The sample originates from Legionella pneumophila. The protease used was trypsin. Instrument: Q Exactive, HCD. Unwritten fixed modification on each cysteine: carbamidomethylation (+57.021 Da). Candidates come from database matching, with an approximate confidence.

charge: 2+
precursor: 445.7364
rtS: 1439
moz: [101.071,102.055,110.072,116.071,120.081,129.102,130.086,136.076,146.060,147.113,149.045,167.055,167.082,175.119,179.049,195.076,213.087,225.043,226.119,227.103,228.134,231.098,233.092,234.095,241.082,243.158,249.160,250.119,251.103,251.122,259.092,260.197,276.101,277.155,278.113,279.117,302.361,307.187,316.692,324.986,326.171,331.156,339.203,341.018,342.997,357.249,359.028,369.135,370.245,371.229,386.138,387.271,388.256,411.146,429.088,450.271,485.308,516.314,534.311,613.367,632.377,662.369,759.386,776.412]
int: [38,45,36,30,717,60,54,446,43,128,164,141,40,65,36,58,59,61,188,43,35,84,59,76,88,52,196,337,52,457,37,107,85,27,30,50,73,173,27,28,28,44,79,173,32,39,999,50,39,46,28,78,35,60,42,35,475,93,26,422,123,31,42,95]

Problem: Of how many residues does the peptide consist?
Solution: It has 7 residues.

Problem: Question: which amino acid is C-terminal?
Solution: K (lysine).

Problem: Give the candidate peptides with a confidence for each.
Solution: EEFPQLK [firm]

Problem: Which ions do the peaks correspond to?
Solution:
* 120.081 = immonium F
* 485.308 = y4
* 147.113 = y1
* 632.377 = y5
* 260.197 = y2
* 241.082 = b2-H2O
* 231.098 = a2
* 339.203 = internal-PQL
* 129.102 = y1-H2O
* 130.086 = y1-NH3
* 243.158 = y4^2+
* 371.229 = y3-NH3
* 102.055 = a1
* 370.245 = y3-H2O
* 101.071 = immonium Q
* 259.092 = b2
* 388.256 = y3
* 316.692 = y5^2+